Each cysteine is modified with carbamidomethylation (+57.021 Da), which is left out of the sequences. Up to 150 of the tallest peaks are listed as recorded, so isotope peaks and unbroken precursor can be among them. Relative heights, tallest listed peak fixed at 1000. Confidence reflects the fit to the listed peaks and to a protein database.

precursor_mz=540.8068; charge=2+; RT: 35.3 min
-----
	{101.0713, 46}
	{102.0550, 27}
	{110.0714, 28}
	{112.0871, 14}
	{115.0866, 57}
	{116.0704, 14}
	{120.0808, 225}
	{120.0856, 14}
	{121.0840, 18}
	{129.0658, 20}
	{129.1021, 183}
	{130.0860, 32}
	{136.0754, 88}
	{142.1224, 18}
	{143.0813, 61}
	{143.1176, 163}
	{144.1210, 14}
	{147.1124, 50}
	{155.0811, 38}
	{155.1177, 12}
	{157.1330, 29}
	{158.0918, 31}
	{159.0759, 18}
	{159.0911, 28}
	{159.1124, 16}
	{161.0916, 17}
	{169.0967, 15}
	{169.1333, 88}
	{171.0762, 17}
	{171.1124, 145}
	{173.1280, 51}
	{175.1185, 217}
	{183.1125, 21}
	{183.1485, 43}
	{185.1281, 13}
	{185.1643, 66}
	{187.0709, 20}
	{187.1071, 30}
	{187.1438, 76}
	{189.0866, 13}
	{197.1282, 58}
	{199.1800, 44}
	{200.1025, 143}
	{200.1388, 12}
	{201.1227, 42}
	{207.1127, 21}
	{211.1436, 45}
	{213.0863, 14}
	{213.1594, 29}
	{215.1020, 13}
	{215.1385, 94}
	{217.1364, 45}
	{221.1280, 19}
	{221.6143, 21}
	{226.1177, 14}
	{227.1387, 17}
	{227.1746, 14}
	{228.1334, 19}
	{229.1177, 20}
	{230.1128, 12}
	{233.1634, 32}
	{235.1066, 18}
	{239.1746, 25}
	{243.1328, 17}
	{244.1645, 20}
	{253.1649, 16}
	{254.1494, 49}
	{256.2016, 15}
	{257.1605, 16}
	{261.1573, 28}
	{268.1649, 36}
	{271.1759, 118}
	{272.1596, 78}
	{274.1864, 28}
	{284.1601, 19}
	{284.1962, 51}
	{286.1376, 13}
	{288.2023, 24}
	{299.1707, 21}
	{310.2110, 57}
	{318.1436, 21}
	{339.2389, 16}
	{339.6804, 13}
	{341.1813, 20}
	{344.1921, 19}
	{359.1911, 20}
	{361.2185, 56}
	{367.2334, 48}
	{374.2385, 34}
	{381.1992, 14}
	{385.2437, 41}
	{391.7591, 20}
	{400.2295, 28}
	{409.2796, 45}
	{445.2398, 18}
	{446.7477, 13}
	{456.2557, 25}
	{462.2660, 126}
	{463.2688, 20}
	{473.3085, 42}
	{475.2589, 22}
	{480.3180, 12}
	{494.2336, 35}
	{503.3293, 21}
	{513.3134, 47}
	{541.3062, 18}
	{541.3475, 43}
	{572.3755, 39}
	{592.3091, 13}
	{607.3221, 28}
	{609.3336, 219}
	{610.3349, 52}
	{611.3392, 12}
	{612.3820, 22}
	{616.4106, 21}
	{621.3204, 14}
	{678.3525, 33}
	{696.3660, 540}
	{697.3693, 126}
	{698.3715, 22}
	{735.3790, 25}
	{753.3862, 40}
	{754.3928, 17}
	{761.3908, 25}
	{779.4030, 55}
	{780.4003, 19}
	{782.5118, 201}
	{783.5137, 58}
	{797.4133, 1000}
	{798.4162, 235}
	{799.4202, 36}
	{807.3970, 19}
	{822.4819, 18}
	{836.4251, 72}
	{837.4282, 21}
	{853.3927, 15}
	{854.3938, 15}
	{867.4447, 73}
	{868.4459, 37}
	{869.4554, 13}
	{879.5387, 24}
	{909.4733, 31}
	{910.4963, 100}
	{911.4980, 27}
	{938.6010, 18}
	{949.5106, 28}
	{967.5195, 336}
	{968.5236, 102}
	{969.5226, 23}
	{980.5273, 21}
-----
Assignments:
- imm. R-NH3, 112.0871
- imm. F, 120.0808
- imm. F isotope, 121.0840
- a2, 143.1176
- a2 isotope, 144.1210
- y1-NH3, 158.0918
- int(SV-CO), 159.1124
- int(TS-CO), 161.0916
- int(SV-H2O), 169.0967
- int(TS-H2O), 171.0762
- b2, 171.1124
- y1, 175.1185
- int(SV), 187.1071
- int(IT-CO), 187.1438
- int(TS), 189.0866
- int(IT-H2O), 197.1282
- int(SF-CO), 207.1127
- int(IT), 215.1385
- int(SF), 235.1066
- int(GIT-H2O), 254.1494
- a3, 256.2016
- y2-NH3, 257.1605
- int(GIT), 272.1596
- y2, 274.1864
- b3, 284.1962
- y6-H2O++, 339.6804
- y3-NH3, 344.1921
- int(GITS), 359.1911
- y3, 361.2185
- b4-H2O, 367.2334
- b4, 385.2437
- y4-NH3, 445.2398
- y8-H2O++, 446.7477
- y4, 462.2660
- y4 isotope, 463.2688
- y9-H2O++, 475.2589
- y5-NH3, 592.3091
- y5, 609.3336
- y5 isotope, 610.3349
- y5 2nd isotope, 611.3392
- y6-H2O, 678.3525
- y6, 696.3660
- y6 isotope, 697.3693
- y6 2nd isotope, 698.3715
- y7-H2O, 779.4030
- y7-H2O isotope, 780.4003
- y7, 797.4133
- y7 isotope, 798.4162
- y7 2nd isotope, 799.4202
- y8, 910.4963
- y8 isotope, 911.4980
- y9-H2O, 949.5106
- y9, 967.5195
- y9 isotope, 968.5236
- y9 2nd isotope, 969.5226
Peptide: LGITSFTSVR
Reliability: high
Theoretical neutral mass: 1079.5975 Da | Error: +1.4 ppm | Intensity explained: 59% | Backbone bonds with an ion: 9 of 9 | Measured neutral mass: 1079.599 Da | Residues the ladder does not order: none

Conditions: Recorded for this sample: organism: Homo sapiens; material: ancient dental calculus; protein fraction: insoluble (GuHCl). Digestion enzyme: trypsin.